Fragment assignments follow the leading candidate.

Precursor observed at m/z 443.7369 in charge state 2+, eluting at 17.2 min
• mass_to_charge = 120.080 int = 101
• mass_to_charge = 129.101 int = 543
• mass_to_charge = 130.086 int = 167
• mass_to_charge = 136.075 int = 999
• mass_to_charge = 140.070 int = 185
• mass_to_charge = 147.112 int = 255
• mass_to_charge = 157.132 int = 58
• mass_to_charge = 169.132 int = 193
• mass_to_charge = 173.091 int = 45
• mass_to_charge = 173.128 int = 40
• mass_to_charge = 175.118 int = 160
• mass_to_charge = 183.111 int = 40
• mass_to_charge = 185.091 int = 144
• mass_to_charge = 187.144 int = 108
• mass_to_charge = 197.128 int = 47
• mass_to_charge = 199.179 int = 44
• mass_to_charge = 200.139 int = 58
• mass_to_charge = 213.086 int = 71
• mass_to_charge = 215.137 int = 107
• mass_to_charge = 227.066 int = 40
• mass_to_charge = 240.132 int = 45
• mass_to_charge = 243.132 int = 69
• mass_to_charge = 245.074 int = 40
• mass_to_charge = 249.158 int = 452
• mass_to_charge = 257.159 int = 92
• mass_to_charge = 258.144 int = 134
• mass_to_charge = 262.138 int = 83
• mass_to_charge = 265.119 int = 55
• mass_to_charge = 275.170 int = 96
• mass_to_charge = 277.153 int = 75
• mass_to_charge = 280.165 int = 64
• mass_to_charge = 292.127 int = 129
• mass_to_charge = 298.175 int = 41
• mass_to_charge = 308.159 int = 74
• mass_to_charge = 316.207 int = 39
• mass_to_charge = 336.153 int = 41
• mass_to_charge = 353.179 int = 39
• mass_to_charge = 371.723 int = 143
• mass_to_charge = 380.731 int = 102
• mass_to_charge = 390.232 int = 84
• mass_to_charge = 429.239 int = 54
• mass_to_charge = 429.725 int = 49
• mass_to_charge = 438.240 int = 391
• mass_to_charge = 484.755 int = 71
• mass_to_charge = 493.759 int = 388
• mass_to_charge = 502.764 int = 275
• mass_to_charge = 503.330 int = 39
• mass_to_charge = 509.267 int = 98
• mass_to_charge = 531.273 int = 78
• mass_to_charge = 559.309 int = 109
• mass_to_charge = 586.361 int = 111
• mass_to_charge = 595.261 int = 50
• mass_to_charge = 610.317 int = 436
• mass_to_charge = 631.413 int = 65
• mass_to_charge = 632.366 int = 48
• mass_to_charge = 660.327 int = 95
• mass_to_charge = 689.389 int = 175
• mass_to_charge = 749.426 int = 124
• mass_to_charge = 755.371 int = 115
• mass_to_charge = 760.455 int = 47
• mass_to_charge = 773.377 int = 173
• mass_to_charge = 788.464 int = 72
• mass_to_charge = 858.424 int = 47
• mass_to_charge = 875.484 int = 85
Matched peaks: immonium Y (136.08); y1-H2O (129.10); a2 (249.16); y5 (610.32); y1 (147.11); y6 (773.38); y1-NH3 (130.09); y2-NH3 (258.14); y6-H2O (755.37); y4 (509.27); y2 (275.17); y2-H2O (257.16); b2 (277.15); YTA internal (336.15)
Suggested sequence: LYTAYQK (99%)
Mods: none; Elemental formula: C42H63N9O12; Matched intensity: 43%; From protein: Defective in germ line development protein 3 (gld-3, Q95ZK7); Protein positions: 412-418; Measured neutral mass: 885.459 Da; Residues whose order the peaks leave open: A4-Y5

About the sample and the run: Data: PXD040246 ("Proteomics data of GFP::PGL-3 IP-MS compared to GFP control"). The origin of the sample is Caenorhabditis elegans. Sample details: material: embryos; treatment: heat stress (26 °C); extract: GFP-Trap immunoprecipitation. Digestion enzyme: trypsin. Which instrument and fragmentation? Orbitrap Exploris 480 and HCD.